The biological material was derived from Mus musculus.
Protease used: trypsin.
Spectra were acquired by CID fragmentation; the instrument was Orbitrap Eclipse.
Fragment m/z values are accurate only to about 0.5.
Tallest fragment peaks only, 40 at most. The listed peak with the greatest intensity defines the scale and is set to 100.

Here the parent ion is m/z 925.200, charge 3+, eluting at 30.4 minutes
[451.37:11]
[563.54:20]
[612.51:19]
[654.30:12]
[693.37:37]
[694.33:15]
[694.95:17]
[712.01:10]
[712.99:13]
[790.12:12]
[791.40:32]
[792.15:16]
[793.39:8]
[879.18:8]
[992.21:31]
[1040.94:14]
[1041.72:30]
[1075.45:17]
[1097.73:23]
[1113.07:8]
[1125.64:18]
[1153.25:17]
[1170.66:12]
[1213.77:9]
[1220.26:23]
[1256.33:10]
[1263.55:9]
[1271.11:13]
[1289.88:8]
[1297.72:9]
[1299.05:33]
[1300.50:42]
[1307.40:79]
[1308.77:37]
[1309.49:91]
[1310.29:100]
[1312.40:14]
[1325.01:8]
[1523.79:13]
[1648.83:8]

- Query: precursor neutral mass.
  M = (m/z − 1.00728) × 3 = 2772.578 Da.

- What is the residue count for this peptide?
  The peptide is 14 residues long.

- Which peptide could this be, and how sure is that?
  [TMTpro]-ESGDK[TMTpro]PEAQK[TMTpro]PNEK[TMTpro] (99%)

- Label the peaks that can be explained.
  693.37 → b4
791.40 → y4
992.21 → b10^2
1097.73 → b12^2
563.54 → b5^2
1125.64 → b5
1153.25 → b13-18^2
1040.94 → b11^2 or y10^2
1170.66 → y13^2
451.37 → y1
712.01 → y7^2 or b8^2
1648.83 → y9

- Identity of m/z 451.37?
  mz=451.37; ion=y1; description=the last residue (K), charge 1+

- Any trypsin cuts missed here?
  Zero missed sites.